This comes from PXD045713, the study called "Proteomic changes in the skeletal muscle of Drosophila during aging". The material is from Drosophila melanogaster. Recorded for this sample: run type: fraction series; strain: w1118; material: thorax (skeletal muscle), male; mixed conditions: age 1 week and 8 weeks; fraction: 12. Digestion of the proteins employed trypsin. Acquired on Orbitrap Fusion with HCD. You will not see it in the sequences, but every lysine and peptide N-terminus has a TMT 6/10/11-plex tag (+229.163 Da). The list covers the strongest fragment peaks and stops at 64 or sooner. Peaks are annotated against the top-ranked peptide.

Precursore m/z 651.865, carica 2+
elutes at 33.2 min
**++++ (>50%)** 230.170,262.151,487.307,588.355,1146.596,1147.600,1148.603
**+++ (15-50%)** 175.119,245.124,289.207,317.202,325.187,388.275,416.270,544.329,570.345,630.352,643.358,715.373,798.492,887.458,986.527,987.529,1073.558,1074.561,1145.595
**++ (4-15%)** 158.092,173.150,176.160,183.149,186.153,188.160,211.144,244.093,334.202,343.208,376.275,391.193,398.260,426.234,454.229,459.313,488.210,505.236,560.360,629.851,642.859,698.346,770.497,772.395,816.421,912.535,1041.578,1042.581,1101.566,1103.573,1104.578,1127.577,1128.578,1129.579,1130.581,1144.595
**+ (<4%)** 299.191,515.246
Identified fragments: 175.119 y1+ +R; 262.151 y2+ +S; 391.193 y3+ +E; 505.236 y4+ +N; 715.373 y6+ +PI; 816.421 y7+ +T; 887.458 y8+ +A; 986.527 y9+ +V; 317.202 b1+ +S; 416.270 b2+ +V; 487.307 b3+ +A; 588.355 b4+ +T; 798.492 b6+ +PI; 912.535 b7+ +N; 1041.578 b8+ +E; 158.092 y1-NH3+; 245.124 y2-NH3+; 488.210 y4-NH3+; 698.346 y6-NH3+; 398.260 b2-H2O+; 570.345 b4-H2O+; 289.207 a1+; 388.275 a2+; 459.313 a3+; 560.360 a4+; 770.497 a6+; 642.859 precursor-H2O++; 183.149 internal-PI-CO; 211.144 internal-PI; 244.093 internal-NE; 325.187 internal-PIN; 426.234 internal-TPIN; 454.229 internal-PINE; 230.170 intact tag; 987.529 y9+ isotope; 1042.581 b8+ isotope
Best candidate: SVATPINESR
Match confidence: 0.99
Formula: C52[13C]4H96N15[15N]O19; Measured neutral mass: 1301.715 Da